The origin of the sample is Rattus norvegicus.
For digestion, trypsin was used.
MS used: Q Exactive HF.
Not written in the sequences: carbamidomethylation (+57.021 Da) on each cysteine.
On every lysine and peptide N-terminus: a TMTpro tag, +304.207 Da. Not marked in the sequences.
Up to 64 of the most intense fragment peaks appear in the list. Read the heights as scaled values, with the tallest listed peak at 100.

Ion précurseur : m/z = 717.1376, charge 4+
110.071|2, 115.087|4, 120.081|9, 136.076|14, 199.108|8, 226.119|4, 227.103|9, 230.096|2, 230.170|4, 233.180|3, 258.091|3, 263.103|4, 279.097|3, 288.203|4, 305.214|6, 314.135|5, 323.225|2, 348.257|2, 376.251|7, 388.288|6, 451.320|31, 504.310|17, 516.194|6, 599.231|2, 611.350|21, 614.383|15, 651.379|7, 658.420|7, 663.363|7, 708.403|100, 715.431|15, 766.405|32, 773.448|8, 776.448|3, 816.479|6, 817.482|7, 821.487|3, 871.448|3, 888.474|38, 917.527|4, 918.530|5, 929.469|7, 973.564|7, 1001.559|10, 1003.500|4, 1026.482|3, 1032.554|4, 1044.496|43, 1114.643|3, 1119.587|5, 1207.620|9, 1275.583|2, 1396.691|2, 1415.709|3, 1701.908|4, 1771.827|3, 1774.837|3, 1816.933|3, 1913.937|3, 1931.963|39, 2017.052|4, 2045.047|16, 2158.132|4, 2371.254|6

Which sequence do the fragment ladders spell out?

Precursor m/z 717.1376 at 4+ works out to 2864.521 Da neutral mass.

y series | from C-terminus | start H2O + H+ (19.018):
y1 451.320: +432.302 = K(+304.21)
y2 611.350: +160.030 = C(+57.02)
y3 708.403: +97.053 = P
y4 821.487: +113.084 = L/I
Last y ion to MH+: 2044.04 = an unread stretch

b series | from N-terminus | start H+ (1.007):
b1 376.251: +375.244 = A with the terminal +304.21
b2 504.310: +128.059 = Q
b3 651.379: +147.069 = F
b4 766.405: +115.026 = D
b5 929.469: +163.064 = Y
b6 1044.496: +115.027 = D
b? 1701.908: +657.412 = an unread stretch
b? 1816.933: +115.025 = D
b? 1931.963: +115.030 = D
b? 2045.047: +113.084 = L/I
b? 2158.132: +113.085 = L/I
Whole peptide (MH+, less water) minus the last b ion: 689.39 = an unread stretch

These singly charged ions give only part of the sequence: AQFDYD[657.412]DDLLPCK. Any L could be I.

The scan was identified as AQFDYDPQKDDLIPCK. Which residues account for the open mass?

657.412: PQK(+304.21), 657.413 by calculation
Total: 2864.520 Da calculated, 2864.521 Da from the precursor.

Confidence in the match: 0.99
Fragment matches: 120.081 Imm-F | 136.076 Imm-Y | 226.119 PQ internal | 230.096 PC-CO internal | 258.091 PC internal | 263.103 FD internal | 279.097 DY internal | 305.214 cleaved tag | 348.257 a1 | 376.251 b1 | 451.320 y1 | 504.310 b2 | 611.350 y2 | 651.379 b3 | 658.420 PQK internal | 663.363 KDD internal | 708.403 y3 | 766.405 b4 | 773.448 DPQK internal | 776.448 KDDL internal | 821.487 y4 | 888.474 PQKDD internal | 929.469 b5 | 1001.559 PQKDDL internal | 1026.482 b6-H2O | 1044.496 b6 | 1119.587 b14-NH3++ | 1701.908 b9 | 1816.933 b10 | 1913.937 b11-H2O | 1931.963 b11 | 2017.052 a12 | 2045.047 b12 | 2158.132 b13